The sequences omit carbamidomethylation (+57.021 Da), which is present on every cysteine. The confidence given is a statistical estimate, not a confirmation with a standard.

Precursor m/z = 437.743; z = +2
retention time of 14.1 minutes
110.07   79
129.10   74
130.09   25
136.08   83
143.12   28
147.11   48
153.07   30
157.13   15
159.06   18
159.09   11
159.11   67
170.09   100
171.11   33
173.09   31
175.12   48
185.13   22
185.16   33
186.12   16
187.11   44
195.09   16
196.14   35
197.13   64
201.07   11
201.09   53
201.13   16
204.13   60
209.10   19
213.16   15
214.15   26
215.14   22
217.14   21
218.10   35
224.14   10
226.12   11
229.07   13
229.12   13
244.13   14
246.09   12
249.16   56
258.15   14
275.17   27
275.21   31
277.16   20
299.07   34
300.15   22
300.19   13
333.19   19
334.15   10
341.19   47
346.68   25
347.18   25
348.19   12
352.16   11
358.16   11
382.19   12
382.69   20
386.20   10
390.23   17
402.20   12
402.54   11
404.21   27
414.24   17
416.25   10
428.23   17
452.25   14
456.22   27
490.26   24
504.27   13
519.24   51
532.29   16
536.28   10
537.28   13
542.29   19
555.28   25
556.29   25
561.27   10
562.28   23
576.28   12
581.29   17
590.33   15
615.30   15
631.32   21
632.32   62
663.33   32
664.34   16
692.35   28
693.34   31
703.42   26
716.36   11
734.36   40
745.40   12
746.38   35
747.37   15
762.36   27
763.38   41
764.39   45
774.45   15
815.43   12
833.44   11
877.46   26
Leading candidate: QILDEAGK isolated at M+1
Posterior probability: 0.90
Alternative assignments: none in contention
PTMs: none
Theoretical neutral mass: 872.4603 Da
Bond coverage: 7 of 7
Measured neutral mass: 873.471 Da (M+1 peak)
Residues whose order the peaks leave open: none
Fragment annotation: 129.10 (y1-18) | 130.09 (y1-17) | 147.11 (y1) | 186.12 (y2-18) | 187.11 (y2-17) | 204.13 (y2) | 214.15 (a2) | 224.14 (b2-18) | 258.15 (y3-17) | 275.17 (y3) | 386.20 (y4-18) | 404.21 (y4) | 428.23 (precursor-18^2) | 452.25 (b4-18) | 519.24 (y5) | 581.29 (b5-18) | 615.30 (y6-17) | 632.32 (y6) | 745.40 (y7)
Apparently also in the isolation window: YLAEVATGDDKK (3+, m/z 437.22): 275.21 (y2) | 277.16 (b2) | 348.19 (b3) | 390.23 (y3) | 562.28 (y5) | 663.33 (y6) | 734.36 (y7) | 833.44 (y8)

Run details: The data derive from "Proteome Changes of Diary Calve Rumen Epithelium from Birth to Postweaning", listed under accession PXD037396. organism=Bos taurus. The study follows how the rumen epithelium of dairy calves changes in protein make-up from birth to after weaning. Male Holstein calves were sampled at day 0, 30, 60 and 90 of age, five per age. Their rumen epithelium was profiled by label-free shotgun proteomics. Experimental condition: strain: Holstein; material: rumen epithelium. The proteins were cleaved with trypsin. Instrument = Q Exactive HF; fragmentation = HCD.